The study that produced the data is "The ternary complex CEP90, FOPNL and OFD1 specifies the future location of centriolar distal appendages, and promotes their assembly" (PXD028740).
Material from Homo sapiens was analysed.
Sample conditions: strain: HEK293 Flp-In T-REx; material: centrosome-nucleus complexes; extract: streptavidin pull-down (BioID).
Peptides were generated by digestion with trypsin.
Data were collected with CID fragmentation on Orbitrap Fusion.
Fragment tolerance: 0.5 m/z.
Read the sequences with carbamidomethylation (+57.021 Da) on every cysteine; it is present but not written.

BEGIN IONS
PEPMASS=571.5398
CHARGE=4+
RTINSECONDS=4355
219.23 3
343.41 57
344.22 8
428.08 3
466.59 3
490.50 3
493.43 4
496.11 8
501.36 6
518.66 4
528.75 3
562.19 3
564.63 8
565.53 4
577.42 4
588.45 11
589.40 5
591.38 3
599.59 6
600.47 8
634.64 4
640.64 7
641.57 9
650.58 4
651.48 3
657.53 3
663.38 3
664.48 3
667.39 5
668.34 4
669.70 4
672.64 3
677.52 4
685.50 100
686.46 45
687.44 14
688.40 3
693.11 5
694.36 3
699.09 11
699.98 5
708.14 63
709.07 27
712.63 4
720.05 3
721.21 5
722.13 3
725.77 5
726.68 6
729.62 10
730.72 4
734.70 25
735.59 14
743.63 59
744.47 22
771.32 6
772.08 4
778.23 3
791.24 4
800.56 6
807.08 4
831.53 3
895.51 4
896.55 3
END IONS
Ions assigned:
343.41 y6^2
501.36 y4
564.63 b10^2
588.45 y5
589.40 y5 iso1
641.57 b12-H2O^2
685.50 y6
686.46 y6 iso1
699.09 b13-H2O^2
708.14 b13^2
734.70 b14-H2O^2
743.63 b14^2
Sequence: HLDGKDENFAATDAIPSNVLR
Conf.: 99%
Not ruled out: none
Elemental formula: C98H155N29O34
Calculated monoisotopic mass: 2282.1291 Da
Precursor mass error: +0.4 ppm
Protein match: M-phase phosphoprotein 8 (MPHOSPH8, Q99549)
Measured neutral mass: 2282.130 Da
Residues whose order the peaks leave open: H1-A10, A11-D13, N18-R21